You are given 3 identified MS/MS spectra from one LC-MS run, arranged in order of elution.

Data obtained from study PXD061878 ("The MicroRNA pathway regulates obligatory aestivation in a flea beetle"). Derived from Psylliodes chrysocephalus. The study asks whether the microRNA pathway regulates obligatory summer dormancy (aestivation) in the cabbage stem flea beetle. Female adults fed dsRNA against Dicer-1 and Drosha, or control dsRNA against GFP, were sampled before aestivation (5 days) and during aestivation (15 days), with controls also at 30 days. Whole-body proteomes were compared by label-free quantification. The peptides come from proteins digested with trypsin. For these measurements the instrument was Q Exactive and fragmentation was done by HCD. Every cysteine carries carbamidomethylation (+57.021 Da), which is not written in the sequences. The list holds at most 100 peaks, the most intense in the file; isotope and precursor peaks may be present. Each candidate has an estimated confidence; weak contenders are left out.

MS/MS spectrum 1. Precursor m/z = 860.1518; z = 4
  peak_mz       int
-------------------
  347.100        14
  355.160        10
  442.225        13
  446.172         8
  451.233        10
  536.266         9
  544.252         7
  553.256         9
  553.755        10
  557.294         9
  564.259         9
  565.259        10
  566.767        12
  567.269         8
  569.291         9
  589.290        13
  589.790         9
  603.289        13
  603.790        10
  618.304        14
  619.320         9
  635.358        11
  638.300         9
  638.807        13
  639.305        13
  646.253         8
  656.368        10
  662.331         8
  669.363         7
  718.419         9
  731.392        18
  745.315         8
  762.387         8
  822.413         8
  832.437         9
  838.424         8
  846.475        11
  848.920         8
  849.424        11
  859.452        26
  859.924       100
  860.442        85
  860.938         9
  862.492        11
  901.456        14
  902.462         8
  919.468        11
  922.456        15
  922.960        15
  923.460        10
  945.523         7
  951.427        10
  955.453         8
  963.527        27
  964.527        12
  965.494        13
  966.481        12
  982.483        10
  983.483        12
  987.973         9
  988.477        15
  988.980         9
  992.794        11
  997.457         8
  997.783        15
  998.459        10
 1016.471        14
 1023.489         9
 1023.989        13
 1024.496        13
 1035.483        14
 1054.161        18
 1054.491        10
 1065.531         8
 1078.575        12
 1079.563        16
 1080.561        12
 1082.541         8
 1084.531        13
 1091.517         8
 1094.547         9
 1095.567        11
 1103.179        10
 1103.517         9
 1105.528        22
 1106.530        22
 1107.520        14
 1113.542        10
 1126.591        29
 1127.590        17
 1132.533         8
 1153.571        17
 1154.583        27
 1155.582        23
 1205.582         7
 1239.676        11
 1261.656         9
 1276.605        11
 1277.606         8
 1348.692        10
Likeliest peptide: HYFIGLTSYANDEDCGEGPALYTNLNQFVK selected as M+1 (confidence 90%)
Mods: only the fixed ones
Theoretical neutral mass: 3435.5718 Da
Bond coverage: 10 of 29
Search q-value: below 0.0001
Protein match: Peptidase S1 domain-containing protein (PSYICH_LOCUS4044, A0A9P0GAJ6)
Position in protein: 258-287
Precursor neutral mass: 3436.578 Da (M+1 peak)
Stretches of unproven order: H1-G5, N11-A20, T23-L25, N26-K30
Labelled peaks:
* 347.100 = int CGE
* 355.160 = int EGPA
* 451.233 = b8-H2O++
* 618.304 = b5+
* 635.358 = y5+
* 731.392 = b6+
* 832.437 = b7+
* 901.456 = b8-H2O+
* 902.462 = b8-H2O+ isotope
* 919.468 = b8+
* 945.523 = y8-H2O+
* 963.527 = y8+
* 964.527 = y8+ isotope
* 1082.541 = b9+
* 1126.591 = y9+
* 1127.590 = y9+ isotope
* 1153.571 = b10+
* 1154.583 = b10+ isotope
* 1155.582 = b10+ 2nd isotope
* 1239.676 = y10+

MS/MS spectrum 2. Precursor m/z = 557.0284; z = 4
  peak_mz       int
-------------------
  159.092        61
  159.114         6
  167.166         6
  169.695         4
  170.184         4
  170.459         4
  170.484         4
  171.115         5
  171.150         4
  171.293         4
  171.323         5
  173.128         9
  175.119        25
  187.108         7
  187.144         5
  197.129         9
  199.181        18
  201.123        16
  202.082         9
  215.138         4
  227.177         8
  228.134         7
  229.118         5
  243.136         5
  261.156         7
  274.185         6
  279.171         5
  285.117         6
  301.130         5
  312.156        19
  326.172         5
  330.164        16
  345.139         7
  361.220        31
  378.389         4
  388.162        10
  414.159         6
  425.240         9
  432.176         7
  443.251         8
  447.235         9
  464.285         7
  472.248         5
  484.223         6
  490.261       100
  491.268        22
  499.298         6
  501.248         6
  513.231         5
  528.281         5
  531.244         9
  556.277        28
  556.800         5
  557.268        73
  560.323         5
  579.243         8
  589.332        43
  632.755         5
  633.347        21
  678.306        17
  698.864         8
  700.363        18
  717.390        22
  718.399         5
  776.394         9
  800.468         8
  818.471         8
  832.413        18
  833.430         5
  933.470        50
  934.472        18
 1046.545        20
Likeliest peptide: VSGSAEFISNWLTDQVESVR selected as M+1 (confidence 98%)
Mods: none
Theoretical neutral mass: 2223.0808 Da
Bond coverage: 12 of 19
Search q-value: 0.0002
Protein match: NodB homology domain-containing protein (PSYICH_LOCUS74, A0A9P0CCV0)
Position in protein: 246-265
Precursor neutral mass: 2224.084 Da (M+1 peak)
Stretches of unproven order: V1-S2, G3-E6, I8-W11
Labelled peaks:
* 159.092 = W immonium
* 159.114 = a2+
* 173.128 = int IS-CO
* 175.119 = y1+
* 187.108 = b2+
* 187.144 = int LT-CO
* 197.129 = int LT-H2O
* 201.123 = int IS
* 202.082 = int SN
* 215.138 = int LT
* 228.134 = int QV
* 229.118 = int VE
* 274.185 = y2+
* 301.130 = int NW
* 312.156 = int LTD-H2O
* 330.164 = int LTD
* 345.139 = int TDQ
* 361.220 = y3+
* 388.162 = int SNW
* 472.248 = y4-H2O+
* 490.261 = y4+
* 491.268 = y4+ isotope
* 501.248 = int ISNW
* 513.231 = b6-H2O+
* 531.244 = b6+
* 589.332 = y5+
* 678.306 = b7+
* 700.363 = y6-NH3+
* 717.390 = y6+
* 718.399 = y6+ isotope
* 832.413 = y7+
* 933.470 = y8+
* 934.472 = y8+ isotope
* 1046.545 = y9+

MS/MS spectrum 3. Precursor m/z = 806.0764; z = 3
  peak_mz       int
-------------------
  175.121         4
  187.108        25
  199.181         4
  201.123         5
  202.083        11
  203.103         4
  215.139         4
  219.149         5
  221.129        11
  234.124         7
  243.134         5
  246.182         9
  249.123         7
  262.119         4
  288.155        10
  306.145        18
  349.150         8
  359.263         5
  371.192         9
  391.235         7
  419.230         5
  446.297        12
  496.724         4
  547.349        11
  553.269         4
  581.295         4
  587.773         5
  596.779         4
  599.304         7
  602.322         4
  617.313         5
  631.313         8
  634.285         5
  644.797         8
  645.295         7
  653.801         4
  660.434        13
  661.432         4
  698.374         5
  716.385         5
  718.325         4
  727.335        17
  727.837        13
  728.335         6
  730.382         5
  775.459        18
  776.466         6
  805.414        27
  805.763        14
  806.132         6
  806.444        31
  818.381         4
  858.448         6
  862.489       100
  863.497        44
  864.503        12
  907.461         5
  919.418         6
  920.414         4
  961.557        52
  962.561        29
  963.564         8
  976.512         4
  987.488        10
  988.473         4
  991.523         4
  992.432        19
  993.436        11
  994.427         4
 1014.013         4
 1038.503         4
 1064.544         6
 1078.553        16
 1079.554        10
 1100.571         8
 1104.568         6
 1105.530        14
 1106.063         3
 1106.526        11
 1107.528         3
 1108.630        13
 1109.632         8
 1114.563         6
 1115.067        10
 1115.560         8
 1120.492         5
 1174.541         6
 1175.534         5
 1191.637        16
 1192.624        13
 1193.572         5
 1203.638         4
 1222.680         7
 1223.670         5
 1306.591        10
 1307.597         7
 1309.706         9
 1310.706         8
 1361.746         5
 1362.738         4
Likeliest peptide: SVTTCAKDEISNFVSDLTSLVK selected as M+2 (confidence 99%)
Mods: only the fixed ones
Theoretical neutral mass: 2413.2047 Da
Bond coverage: 14 of 21
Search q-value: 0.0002
Protein match: Uncharacterized protein (PSYICH_LOCUS3231, A0A9P0CLP0)
Position in protein: 127-148
Precursor neutral mass: 2415.207 Da (M+2 peak)
Stretches of unproven order: S1-V2, T4-E9, V21-K22
Labelled peaks:
* 187.108 = b2+
* 201.123 = int VT
* 202.083 = int SN
* 203.103 = int TT
* 215.139 = y4-NH3++
* 234.124 = int NF-CO
* 243.134 = int EI
* 246.182 = y2+
* 262.119 = int NF
* 288.155 = b3+
* 349.150 = int SNF
* 359.263 = y3+
* 371.192 = b4-H2O+
* 446.297 = y4+
* 496.724 = b9++
* 547.349 = y5+
* 553.269 = b10++
* 587.773 = b11-H2O++
* 596.779 = b11++
* 644.797 = b12-H2O++
* 645.295 = b12-H2O++ isotope
* 653.801 = b12++
* 660.434 = y6+
* 661.432 = y6+ isotope
* 718.325 = b13-H2O++
* 727.335 = b13++
* 727.837 = b13++ isotope
* 728.335 = b13++ 2nd isotope
* 775.459 = y7+
* 776.466 = y7+ isotope
* 805.414 = precursor+++
* 862.489 = y8+
* 863.497 = y8+ isotope
* 864.503 = y8+ 2nd isotope
* 961.557 = y9+
* 962.561 = y9+ isotope
* 963.564 = y9+ 2nd isotope
* 992.432 = b9+
* 993.436 = b9+ isotope
* 1105.530 = b10+
* 1106.063 = y20-NH3++
* 1106.526 = b10+ isotope
* 1107.528 = b10+ 2nd isotope
* 1108.630 = y10+
* 1109.632 = y10+ isotope
* 1114.563 = y20++
* 1115.067 = y20++ isotope
* 1115.560 = y20++ 2nd isotope
* 1174.541 = b11-H2O+
* 1175.534 = b11-H2O+ isotope
* 1222.680 = y11+
* 1306.591 = b12+
* 1307.597 = b12+ isotope
* 1309.706 = y12+
* 1310.706 = y12+ isotope